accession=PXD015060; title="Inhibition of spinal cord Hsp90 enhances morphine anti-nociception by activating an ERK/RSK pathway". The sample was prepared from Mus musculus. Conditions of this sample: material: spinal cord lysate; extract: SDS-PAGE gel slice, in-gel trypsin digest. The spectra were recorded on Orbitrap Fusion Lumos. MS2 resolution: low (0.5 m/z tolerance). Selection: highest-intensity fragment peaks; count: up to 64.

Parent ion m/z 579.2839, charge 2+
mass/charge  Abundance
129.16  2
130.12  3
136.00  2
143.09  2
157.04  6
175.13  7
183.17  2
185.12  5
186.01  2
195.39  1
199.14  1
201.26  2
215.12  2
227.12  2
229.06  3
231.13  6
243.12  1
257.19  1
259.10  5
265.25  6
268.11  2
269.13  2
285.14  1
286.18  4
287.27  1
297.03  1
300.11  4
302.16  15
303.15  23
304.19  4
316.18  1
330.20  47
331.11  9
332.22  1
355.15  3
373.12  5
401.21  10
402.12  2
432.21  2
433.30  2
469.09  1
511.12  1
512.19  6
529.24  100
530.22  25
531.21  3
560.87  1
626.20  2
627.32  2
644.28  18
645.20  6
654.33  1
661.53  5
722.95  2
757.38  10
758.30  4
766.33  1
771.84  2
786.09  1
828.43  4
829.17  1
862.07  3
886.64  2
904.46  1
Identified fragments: 529.24: y4, 330.20: b3, 530.22: y4 13C, 303.15: y2, 644.28: y5, 302.16: a3, 757.38: y6, 401.21: b4, 175.13: y1, 645.20: y5 13C, 231.13: a2, 157.04: y1-H2O, 512.19: y4-NH3, 259.10: b2, 373.12: a4, 758.30: y6 13C, 286.18: y2-NH3, 828.43: y7, 402.12: b4 13C, 627.32: y5-NH3
Possible peptides:
* [Ammonia-loss]-QFAALDPEQR 99%
Mods: ammonia loss on the N-terminus
Calculated monoisotopic mass: 1156.5513 Da
Precursor error: +1.7 ppm
Intensity explained: 75%
Bonds covered: 7 of 9
From protein: PHD finger protein 24 (Phf24, Q80TL4)
Location: 251-260
Taxon: Mus musculus
Precursor neutral mass: 1156.553 Da
Residues the ladder does not order: Q1-F2, P7-E8